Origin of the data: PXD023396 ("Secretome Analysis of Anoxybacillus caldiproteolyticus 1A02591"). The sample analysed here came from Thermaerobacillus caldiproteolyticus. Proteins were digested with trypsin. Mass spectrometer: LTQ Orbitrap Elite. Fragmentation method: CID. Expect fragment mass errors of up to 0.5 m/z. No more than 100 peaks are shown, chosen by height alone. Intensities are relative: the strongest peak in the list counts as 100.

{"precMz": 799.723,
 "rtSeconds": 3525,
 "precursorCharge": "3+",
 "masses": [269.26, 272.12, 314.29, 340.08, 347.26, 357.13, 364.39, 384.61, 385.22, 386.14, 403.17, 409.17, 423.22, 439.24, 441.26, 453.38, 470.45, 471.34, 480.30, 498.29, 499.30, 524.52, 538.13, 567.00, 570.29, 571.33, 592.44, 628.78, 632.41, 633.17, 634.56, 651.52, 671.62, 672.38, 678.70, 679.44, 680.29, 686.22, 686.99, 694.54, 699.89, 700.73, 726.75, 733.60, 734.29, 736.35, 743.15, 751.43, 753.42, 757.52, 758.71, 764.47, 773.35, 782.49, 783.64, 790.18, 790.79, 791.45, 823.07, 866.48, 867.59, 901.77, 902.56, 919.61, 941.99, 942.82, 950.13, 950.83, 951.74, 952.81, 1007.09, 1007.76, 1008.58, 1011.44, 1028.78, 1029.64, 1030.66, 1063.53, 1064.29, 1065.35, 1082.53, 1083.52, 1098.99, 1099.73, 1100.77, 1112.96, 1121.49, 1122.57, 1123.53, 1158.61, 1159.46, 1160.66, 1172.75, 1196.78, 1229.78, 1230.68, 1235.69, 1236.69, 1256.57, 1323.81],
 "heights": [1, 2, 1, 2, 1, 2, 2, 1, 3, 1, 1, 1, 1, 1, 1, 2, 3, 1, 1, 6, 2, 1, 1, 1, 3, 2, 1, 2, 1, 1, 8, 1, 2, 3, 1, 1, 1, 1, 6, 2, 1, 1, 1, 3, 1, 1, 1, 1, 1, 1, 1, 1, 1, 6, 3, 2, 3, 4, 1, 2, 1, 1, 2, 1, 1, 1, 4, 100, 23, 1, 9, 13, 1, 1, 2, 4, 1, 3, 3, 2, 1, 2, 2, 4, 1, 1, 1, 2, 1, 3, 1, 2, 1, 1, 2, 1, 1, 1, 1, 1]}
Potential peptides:
1) AEALLPASEQMPNETYKPHDR: probable, 90%
Modified residues: none; Theoretical neutral mass: 2396.1431 Da; Backbone bonds with an ion: 5 of 20; Protein: Transcription termination/antitermination protein NusA (nusA, A0A7W0BXF0); Measured neutral mass: 2396.147 Da; Order not fixed by the main ion series: A1-A3, P6-Q10, P12-R21
Fragment ions: 385.22 b4+; 498.29 b5+; 499.30 b5+ isotope; 628.78 y10++; 694.54 y11++; 950.83 y16++; 1007.09 y17++; 1063.53 y18++